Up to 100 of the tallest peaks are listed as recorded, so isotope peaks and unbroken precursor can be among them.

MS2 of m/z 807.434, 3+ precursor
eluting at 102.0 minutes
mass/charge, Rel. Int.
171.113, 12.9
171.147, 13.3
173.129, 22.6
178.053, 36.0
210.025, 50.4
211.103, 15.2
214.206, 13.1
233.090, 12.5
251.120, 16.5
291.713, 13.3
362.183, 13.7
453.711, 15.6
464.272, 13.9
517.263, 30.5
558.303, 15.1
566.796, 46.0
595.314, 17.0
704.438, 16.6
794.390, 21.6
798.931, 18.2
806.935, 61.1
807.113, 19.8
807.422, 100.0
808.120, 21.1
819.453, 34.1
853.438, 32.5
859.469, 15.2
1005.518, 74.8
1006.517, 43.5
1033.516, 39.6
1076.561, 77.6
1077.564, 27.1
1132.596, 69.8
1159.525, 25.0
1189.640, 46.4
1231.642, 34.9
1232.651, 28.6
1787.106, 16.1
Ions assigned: 704.438 (y7), 819.453 (y8), 1005.518 (y10), 1076.561 (y11), 1189.640 (y12), 595.314 (y12^2), 859.469 (y17^2), 1033.516 (b10), 517.263 (b10^2), 1132.596 (b11), 566.796 (b11^2), 1231.642 (b12), 173.129 (a2), 1006.517 (y10 M+1), 1077.564 (y11 M+1), 1232.651 (b12 M+1)
Sequences that fit:
- VTSSVTKNTDVVIAGEDAGSKLTK: good
Chemical formula: C102H178N28O39
Bond coverage: 8 of 23
Neutral mass: 2419.280 Da

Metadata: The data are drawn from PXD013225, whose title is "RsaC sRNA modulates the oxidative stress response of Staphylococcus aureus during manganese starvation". Species of origin: Staphylococcus aureus. Experimental condition: material: cytoplasmic proteins; method: label-free nanoLC-MS/MS. Protein cleavage by trypsin.